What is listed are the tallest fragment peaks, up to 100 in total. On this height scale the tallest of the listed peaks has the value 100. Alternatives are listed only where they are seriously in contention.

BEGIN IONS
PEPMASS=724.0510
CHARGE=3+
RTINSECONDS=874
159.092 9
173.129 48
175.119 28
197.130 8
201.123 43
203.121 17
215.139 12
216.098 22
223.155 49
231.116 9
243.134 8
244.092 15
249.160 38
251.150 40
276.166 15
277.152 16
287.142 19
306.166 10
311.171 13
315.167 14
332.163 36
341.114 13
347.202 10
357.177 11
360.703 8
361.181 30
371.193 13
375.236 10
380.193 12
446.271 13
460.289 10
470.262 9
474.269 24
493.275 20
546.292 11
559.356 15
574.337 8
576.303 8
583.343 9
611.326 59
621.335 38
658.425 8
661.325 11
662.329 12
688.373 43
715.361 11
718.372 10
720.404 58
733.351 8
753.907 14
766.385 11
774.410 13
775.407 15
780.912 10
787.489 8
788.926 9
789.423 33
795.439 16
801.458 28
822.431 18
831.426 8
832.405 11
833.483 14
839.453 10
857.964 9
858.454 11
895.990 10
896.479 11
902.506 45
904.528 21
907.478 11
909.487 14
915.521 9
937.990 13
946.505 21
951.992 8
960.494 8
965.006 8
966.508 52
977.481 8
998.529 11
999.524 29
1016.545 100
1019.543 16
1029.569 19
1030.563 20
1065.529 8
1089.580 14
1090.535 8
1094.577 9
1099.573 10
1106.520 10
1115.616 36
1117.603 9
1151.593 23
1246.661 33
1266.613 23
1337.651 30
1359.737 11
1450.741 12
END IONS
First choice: HIEIQVLADGQGNAIHLGER
Match confidence: 0.99
Modified residues: none
Precursor error: +1.0 ppm
Matched intensity: 41%
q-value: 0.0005
Order not fixed by the main ion series: H1-I2, A14-I15, G18-E19
Ions assigned:
y(5): 611.326
b(6): 720.404
y(9): 966.508
a(2): 223.155
b(2): 251.150
b(5): 621.335
y(13): 1337.651
y(3): 361.181
y(1): 175.119
y(4): 474.269
y(11): 1151.593
y(12): 1266.613
b(8): 904.528
b(4): 493.275
y(7): 795.439
b(9): 1019.543
int. ADG: 244.092
y(15)++: 775.407
b(7): 833.483
y(8): 909.487
int. EIQ: 371.193
b(5)++: 311.171
y(14): 1450.741
b(3): 380.193
b(17)-H2O++: 896.479
int. LADG: 357.177
b(19)++: 998.529
b(14)-NH3++: 715.361
y(5)++: 306.166
p-NH3+++: 718.372
y(16)++: 839.453
y(17)++: 895.990
y(10): 1094.577
int. EIQV: 470.262
y(11)++: 576.303
y(18)++: 960.494
b(6)++: 360.703
y(18)-NH3++: 951.992

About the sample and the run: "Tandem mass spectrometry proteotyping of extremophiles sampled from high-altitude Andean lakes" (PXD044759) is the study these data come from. Enzymatic digestion was performed using trypsin. Instrument: Q Exactive HF.